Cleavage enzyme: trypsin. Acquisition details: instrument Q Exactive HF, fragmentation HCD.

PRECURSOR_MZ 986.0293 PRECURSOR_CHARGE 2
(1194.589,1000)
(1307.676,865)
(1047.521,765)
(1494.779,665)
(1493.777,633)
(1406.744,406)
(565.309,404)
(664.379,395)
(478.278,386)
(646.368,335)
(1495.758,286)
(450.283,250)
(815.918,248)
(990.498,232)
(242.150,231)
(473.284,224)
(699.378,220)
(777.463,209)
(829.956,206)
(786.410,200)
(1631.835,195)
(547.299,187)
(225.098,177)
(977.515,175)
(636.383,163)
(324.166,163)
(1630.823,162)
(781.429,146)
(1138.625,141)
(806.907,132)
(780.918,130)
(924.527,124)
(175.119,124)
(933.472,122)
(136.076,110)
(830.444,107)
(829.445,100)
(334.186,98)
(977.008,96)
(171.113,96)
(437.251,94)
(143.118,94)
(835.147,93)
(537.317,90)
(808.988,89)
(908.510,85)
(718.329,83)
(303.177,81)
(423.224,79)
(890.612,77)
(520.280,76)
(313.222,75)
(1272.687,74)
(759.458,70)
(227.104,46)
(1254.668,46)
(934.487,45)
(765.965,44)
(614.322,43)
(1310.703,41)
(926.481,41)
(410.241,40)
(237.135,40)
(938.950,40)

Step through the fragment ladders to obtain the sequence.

Given a precursor m/z of 986.0293 and a charge of 2+, the neutral mass equals 1970.044 Da.

The y ions, taken from the C-terminus, build up from water plus a proton (19.018):
y1 175.119: +156.101 = R
y ion 303.177: +128.058 = a gap that fits Q, or A + G (order open)
y ion 473.284: +170.107 = a gap that fits A + V, or G + L/I (order open)
y ion 699.378: +226.094 = a gap that fits E + P (order open)
y ion 786.410: +87.032 = S
y ion 933.472: +147.062 = F
y ion 990.498: +57.026 = G
y ion 1047.521: +57.023 = G
y ion 1194.589: +147.068 = F
y ion 1307.676: +113.087 = L/I
y ion 1406.744: +99.068 = V
y ion 1493.777: +87.033 = S
y ion 1630.823: +137.046 = H
Subtracting the last y ion from MH+: 340.23 = a gap, left open

With a proton (1.007) as the starting point, the b ladder from the N-terminus reads:
b2 171.113: +170.106 = a gap that fits A + V, or G + L/I (order open)
b3 242.150: +71.037 = A
b5 478.278: +236.128 = a gap that fits H + V (order open)
b6 565.309: +87.031 = S
b7 664.379: +99.070 = V
b8 777.463: +113.084 = L/I
b9 924.527: +147.064 = F
b ion 1272.687: +348.160 = a gap, left open

Across the two ladders, b 242.150 to the complement of y 1630.823: 99.09 = V

Partial sequence: <170.106>AVHSVLFGGFS<226.094><170.107><128.058>R. I and L are not distinguished.

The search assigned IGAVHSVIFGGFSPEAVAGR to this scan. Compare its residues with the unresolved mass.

IG weighs 170.106, for the gap of 170.106.
PE weighs 226.095, for the gap of 226.094.
AV weighs 170.106, for the gap of 170.107.
AG weighs 128.059, for the gap of 128.058.
Peptide mass: 1970.037 Da (calculated).

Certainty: almost certain
Peak identities:
- 143.118: a2
- 171.113: b2
- 175.119: y1
- 225.098: int(HS)
- 227.104: int(PE)
- 237.135: int(VH)
- 242.150: b3
- 303.177: y3
- 324.166: int(VHS)
- 437.251: int(HSVI)
- 450.283: a5
- 473.284: y5
- 478.278: b5
- 537.317: a6
- 547.299: b6-H2O
- 565.309: b6
- 636.383: a7
- 646.368: b7-H2O
- 664.379: b7
- 699.378: y7
- 759.458: b8-H2O
- 777.463: b8
- 786.410: y8
- 806.907: y16-H2O++
- 815.918: y16++
- 924.527: b9
- 933.472: y9
- 977.515: precursor-NH3++
- 990.498: y10
- 1047.521: y11
- 1194.589: y12
- 1254.668: b13-H2O
- 1272.687: b13
- 1307.676: y13
- 1406.744: y14
- 1493.777: y15
- 1494.779: y15 13C
- 1630.823: y16
- 1631.835: y16 13C